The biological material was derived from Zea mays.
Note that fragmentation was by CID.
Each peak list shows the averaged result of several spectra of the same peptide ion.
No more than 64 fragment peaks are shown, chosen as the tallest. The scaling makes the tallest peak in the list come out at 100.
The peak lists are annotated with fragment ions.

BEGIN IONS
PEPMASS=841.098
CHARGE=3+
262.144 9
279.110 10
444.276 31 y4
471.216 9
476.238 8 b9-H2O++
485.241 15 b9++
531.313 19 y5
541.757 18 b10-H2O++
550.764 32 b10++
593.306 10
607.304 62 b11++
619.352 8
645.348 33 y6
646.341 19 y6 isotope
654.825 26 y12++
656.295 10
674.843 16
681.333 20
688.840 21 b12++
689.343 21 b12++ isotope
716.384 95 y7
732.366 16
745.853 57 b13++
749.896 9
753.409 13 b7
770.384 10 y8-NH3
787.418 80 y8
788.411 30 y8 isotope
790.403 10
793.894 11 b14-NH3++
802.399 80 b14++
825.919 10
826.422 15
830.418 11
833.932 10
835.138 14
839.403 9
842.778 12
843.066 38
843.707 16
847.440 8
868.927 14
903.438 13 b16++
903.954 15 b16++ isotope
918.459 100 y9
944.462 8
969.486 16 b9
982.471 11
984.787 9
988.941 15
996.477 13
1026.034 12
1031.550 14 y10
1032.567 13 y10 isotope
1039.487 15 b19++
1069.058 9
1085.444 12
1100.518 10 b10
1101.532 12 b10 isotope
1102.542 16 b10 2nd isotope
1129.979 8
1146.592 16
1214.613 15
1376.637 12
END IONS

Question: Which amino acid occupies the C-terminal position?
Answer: Lysine, K.

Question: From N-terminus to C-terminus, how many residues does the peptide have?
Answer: Length: 23 residues.

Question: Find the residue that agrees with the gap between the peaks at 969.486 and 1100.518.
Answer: It works out to 131.032, which fits methionine (M) (residue mass 131.040).

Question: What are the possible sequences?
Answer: RPTIGEVESMLYNIMAANSPVTK, probability 98%

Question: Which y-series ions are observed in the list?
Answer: y4, y5, y6, y7, y8, y9, y10 and y12.

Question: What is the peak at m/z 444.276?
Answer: The peak at m/z 444.276 comes from y4, that is, the last 4 residues (PVTK), charge 1+.

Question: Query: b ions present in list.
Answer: b7, b9, b10, b11, b12, b13, b14, b16 and b19.